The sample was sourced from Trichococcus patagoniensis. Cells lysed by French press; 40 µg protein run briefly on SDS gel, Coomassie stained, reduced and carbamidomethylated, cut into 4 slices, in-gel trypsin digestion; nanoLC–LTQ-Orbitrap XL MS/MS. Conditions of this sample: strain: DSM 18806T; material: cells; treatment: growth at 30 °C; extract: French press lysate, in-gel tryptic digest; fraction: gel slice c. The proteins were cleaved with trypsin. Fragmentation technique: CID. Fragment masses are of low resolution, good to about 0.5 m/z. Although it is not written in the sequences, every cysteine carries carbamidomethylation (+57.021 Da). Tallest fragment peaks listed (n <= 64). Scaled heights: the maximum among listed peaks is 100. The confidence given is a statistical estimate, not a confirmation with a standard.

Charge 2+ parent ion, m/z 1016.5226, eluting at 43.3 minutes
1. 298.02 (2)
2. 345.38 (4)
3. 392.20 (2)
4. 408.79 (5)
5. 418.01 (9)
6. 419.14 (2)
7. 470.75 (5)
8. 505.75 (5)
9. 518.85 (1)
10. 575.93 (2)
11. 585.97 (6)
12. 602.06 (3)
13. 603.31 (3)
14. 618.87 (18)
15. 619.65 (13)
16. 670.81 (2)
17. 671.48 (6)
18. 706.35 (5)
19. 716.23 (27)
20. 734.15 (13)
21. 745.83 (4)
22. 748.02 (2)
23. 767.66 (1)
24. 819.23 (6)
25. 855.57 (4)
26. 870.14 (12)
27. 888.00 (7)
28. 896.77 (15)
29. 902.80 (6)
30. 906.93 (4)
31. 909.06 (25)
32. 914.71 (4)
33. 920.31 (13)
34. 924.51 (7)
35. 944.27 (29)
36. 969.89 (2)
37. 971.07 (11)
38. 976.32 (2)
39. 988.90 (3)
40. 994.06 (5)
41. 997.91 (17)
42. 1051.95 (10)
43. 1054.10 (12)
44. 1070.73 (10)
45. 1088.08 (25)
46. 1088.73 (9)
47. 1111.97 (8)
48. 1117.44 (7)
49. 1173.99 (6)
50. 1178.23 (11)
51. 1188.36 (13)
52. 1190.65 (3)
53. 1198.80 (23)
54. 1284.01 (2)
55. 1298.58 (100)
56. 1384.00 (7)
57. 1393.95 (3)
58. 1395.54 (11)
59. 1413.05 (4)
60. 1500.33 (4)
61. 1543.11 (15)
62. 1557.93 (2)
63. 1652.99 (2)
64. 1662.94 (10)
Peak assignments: 1298.58 [y12], 944.27 [b9], 716.23 [b7-18], 1088.08 [y10], 618.87 [y5], 920.31 [y8], 734.15 [b7], 1395.54 [b14-18], 819.23 [y7], 603.31 [b6-18], 602.06 [y5-17], 748.02 [y6]
Peptide: SAAYLDLPLPATAESIEDR
Probability correct: 99%
Could also be: -
PTMs: none
Molecular formula: C89H142N22O32
Calculated monoisotopic mass: 2031.0161 Da
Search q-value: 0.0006
Organism: Trichococcus patagoniensis
Precursor neutral mass: 2031.031 Da
Order not shown by the fragments: S1-L7, P8-L9, P10-A11, S15-R19